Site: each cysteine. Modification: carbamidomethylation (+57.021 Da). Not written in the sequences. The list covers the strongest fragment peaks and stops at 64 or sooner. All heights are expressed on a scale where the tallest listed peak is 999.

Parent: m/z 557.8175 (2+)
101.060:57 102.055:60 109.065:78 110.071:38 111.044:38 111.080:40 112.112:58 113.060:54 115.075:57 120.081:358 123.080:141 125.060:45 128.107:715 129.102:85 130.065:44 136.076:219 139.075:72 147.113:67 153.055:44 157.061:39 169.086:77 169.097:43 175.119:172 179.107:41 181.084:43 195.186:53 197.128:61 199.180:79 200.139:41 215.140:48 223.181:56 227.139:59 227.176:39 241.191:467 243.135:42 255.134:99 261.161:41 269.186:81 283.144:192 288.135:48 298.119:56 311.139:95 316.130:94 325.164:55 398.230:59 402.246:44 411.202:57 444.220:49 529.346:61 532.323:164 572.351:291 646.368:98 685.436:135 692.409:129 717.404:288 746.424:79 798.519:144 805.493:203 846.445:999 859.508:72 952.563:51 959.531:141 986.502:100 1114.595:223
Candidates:
  (+42.01)-LIEANPLFR - likely
Neutral mass: 1113.620 Da
What each peak is:
m/z 102.055: imm. E
m/z 120.081: imm. F
m/z 128.107: a1
m/z 175.119: y1
m/z 215.140: internal IE-CO
m/z 241.191: a2
m/z 243.135: internal IE
m/z 261.161: internal LF
m/z 269.186: b2
m/z 398.230: b3
m/z 532.323: y4
m/z 646.368: y5
m/z 717.404: y6
m/z 846.445: y7
m/z 959.531: y8

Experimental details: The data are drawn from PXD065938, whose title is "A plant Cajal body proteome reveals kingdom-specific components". The material is from Nicotiana benthamiana. Sample conditions: material: leaf nuclear fractions and isolated Cajal bodies; extract: fluorescence-activated sorted nuclei and particles, crosslink reversed; method: label-free, Orbitrap Exploris 480, top20 HCD; pooled peak list. enzyme=trypsin. The software merged each recognised isotope cluster into one peak at charge 1.